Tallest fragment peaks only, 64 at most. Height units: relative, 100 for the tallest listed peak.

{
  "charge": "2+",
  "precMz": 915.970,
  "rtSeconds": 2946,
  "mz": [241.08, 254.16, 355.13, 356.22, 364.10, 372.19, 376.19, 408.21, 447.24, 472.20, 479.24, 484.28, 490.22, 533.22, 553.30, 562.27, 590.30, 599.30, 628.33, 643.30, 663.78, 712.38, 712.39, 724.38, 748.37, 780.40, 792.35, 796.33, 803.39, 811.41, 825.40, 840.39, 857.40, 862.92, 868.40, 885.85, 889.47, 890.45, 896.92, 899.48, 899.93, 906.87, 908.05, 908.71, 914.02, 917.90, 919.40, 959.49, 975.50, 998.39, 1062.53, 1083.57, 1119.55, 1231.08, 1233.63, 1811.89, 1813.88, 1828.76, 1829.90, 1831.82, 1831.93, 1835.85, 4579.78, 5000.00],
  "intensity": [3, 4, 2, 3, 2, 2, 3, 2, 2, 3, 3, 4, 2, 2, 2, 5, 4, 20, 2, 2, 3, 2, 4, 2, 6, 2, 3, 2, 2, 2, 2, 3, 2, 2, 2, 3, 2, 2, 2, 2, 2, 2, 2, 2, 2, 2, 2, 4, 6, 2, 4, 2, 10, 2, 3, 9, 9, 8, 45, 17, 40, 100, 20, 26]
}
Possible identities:
* ILEQDLGSVQGTSQMPK [90%]
PTMs: none
Elemental formula: C77H131N21O28S
Calculated monoisotopic mass: 1829.9193 Da
Share of listed intensity explained: 13%
Order not fixed by the main ion series: I1-E3, V9-Q10, G11-T12, S13-K17
Ion assignments:
m/z 356.22: b3
m/z 484.28: b4
m/z 590.30: y5
m/z 599.30: b5
m/z 712.39: b6
m/z 975.50: y9
m/z 1062.53: y10
m/z 1083.57: b10
m/z 1119.55: y11

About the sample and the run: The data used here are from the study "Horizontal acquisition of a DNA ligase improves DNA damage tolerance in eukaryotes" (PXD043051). In terms of species, the sample is from Adineta vaga. The sample: material: whole animal soluble protein extract. Proteins were proteolysed with trypsin. Source instrument: timsTOF Pro.